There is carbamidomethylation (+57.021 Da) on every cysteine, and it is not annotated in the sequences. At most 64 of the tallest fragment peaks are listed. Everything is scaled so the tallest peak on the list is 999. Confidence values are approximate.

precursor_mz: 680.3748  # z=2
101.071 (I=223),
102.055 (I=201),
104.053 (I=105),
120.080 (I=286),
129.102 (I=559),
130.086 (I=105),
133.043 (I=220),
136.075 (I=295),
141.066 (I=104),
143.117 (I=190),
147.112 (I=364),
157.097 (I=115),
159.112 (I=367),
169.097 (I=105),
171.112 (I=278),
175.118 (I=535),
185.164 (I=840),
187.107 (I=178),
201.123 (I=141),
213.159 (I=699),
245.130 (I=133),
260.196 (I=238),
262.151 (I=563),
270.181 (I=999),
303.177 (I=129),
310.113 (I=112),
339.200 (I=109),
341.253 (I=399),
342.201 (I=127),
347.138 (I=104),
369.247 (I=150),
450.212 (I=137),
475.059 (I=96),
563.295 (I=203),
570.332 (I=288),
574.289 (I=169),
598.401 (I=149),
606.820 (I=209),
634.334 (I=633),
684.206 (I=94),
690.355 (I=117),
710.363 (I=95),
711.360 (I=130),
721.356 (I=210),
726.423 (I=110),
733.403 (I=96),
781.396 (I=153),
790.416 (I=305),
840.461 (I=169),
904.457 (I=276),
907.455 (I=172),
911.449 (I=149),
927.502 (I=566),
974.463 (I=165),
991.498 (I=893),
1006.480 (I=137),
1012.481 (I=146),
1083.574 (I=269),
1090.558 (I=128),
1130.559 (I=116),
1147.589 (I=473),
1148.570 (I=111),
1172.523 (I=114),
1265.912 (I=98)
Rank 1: VLGVSNGVALM(ox)QR [near certain, 99%]
Formula: C57H102N18O18S
Calculated monoisotopic mass: 1358.7340 Da
Mass error: +0.8 ppm
Bonds covered: 11 of 12
Observed mass: 1358.735 Da
Matched peaks:
101.071 (I=223) "Q immonium",
102.055 (I=201) "?",
104.053 (I=105) "M immonium",
120.080 (I=286) "?",
129.102 (I=559) "internal GV-CO",
130.086 (I=105) "?",
133.043 (I=220) "?",
136.075 (I=295) "?",
141.066 (I=104) "?",
143.117 (I=190) "internal LG-CO",
147.112 (I=364) "?",
157.097 (I=115) "internal GV",
159.112 (I=367) "internal VS-CO",
169.097 (I=105) "internal VS-H2O",
171.112 (I=278) "internal LG",
175.118 (I=535) "y(1)",
185.164 (I=840) "a(2)",
187.107 (I=178) "internal VS",
201.123 (I=141) "?",
213.159 (I=699) "b(2)",
245.130 (I=133) "?",
260.196 (I=238) "?",
262.151 (I=563) "?",
270.181 (I=999) "b(3)",
303.177 (I=129) "y(2)",
310.113 (I=112) "?",
339.200 (I=109) "?",
341.253 (I=399) "a(4)",
342.201 (I=127) "?",
347.138 (I=104) "?",
369.247 (I=150) "b(4)",
450.212 (I=137) "y(3)",
475.059 (I=96) "?",
563.295 (I=203) "y(4)",
570.332 (I=288) "b(6)",
574.289 (I=169) "y(11)(2+)",
598.401 (I=149) "?",
606.820 (I=209) "?",
634.334 (I=633) "y(5)",
684.206 (I=94) "?",
690.355 (I=117) "?",
710.363 (I=95) "?",
711.360 (I=130) "?",
721.356 (I=210) "?",
726.423 (I=110) "b(8)",
733.403 (I=96) "y(6)",
781.396 (I=153) "?",
790.416 (I=305) "y(7)",
840.461 (I=169) "y(8)-CH4SO",
904.457 (I=276) "y(8)",
907.455 (I=172) "?",
911.449 (I=149) "?",
927.502 (I=566) "y(9)-CH4SO",
974.463 (I=165) "y(9)-NH3",
991.498 (I=893) "y(9)",
1006.480 (I=137) "?",
1012.481 (I=146) "?",
1083.574 (I=269) "?",
1090.558 (I=128) "y(10)",
1130.559 (I=116) "y(11)-NH3",
1147.589 (I=473) "y(11)",
1148.570 (I=111) "?",
1172.523 (I=114) "?",
1265.912 (I=98) "?"

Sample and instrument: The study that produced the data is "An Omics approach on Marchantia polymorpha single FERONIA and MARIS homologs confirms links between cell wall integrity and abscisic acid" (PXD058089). Material from Marchantia polymorpha was analysed. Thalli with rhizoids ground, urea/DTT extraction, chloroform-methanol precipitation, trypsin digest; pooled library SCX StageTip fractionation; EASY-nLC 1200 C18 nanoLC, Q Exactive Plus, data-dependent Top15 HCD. Sample conditions: run type: fraction series; material: thallus with rhizoids; pooled conditions: Tak-1, Tak-2, Mpfer-1, Mpmri-1; extract: strong cation exchange fractionation; fraction: SCX fraction 6. The sample was digested using trypsin. The fragmentation method was HCD, and the measurements were made on Q Exactive Plus.